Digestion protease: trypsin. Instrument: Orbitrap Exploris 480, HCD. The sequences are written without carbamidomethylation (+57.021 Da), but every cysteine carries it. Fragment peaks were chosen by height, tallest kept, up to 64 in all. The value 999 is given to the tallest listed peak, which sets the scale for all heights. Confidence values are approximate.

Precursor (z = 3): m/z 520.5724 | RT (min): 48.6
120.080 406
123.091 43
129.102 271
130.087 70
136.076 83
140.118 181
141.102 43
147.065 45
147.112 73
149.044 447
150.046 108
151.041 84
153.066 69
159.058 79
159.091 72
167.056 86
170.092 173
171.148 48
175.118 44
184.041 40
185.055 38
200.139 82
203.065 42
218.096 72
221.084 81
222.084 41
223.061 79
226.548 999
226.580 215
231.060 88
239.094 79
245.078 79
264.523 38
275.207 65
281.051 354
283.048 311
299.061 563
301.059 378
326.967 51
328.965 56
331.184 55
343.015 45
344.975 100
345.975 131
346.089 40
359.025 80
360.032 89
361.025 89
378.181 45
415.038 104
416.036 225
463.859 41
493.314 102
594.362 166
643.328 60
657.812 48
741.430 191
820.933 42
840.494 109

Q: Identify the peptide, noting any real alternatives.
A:
1. NMDDDEVFTFAKK, 99%

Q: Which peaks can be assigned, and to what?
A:
| m/z | ion |
|---|---|
| 120.080 | F immonium |
| 129.102 | y_1-H2O |
| 130.087 | y_1-NH3 |
| 147.112 | y_1 |
| 218.096 | a_2 |
| 275.207 | y_2 |
| 493.314 | y_4 |
| 594.362 | y_5 |
| 657.812 | y_11++ |
| 741.430 | y_6 |
| 840.494 | y_7 |

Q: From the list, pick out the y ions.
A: y1, y2, y4, y5, y6, y7 and y11.

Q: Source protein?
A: Pyridoxal 5'-phosphate synthase-like subunit PDX1.2 (PDX12, Q9ZNR6), residues 197 to 209; number of other genes with the same peptide: 4.